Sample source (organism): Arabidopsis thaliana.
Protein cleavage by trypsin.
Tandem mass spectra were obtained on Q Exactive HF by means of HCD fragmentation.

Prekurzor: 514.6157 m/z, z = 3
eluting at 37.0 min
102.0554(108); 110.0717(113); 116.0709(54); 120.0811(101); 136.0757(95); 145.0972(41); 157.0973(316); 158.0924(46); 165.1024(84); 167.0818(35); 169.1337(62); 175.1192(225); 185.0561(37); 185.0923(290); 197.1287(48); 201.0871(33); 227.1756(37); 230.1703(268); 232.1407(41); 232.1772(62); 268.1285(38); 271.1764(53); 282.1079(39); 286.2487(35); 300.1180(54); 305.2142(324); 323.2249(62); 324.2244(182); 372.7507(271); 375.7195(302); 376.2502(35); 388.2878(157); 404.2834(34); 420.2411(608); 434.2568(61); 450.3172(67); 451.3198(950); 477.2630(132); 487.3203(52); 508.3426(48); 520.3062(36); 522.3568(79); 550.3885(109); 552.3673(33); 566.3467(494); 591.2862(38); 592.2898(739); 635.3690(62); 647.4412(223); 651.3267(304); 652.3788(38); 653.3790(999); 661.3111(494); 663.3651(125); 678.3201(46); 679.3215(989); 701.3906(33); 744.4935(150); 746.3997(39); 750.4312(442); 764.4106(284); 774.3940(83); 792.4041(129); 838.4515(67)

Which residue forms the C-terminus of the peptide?
Lysine, symbol K.

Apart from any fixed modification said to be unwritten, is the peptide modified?
Yes. What should be reported: a TMTpro tag on the N-terminus, deamidation on N1 and a TMTpro tag on K9.

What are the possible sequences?
[TMTpro]-N[Deamidated]GDSIPSDK[TMTpro] (99%)

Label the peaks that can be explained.
| m/z | ion |
|---|---|
| 157.0973 | int PS-CO |
| 167.0818 | int PS-H2O |
| 185.0923 | int PS |
| 282.1079 | int PSD-H2O |
| 300.1180 | int PSD |
| 305.2142 | tag ion |
| 375.7195 | y4^2 |
| 420.2411 | b1 |
| 451.3198 | y1 |
| 477.2630 | b2 |
| 566.3467 | y2 |
| 592.2898 | b3 |
| 635.3690 | y3-H2O |
| 651.3267 | a4 |
| 653.3790 | y3 |
| 661.3111 | b4-H2O |
| 679.3215 | b4 |
| 750.4312 | y4 |
| 764.4106 | a5 |
| 774.3940 | b5-H2O |
| 792.4041 | b5 |

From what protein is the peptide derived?
Citrate synthase 4, mitochondrial (CSY4, P20115), residues 231 to 239; the same sequence is also encoded elsewhere (other genes: 2).

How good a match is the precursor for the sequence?
Theoretical m/z = 514.6149, thus error = +1.5 ppm.

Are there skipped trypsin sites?
No site was missed.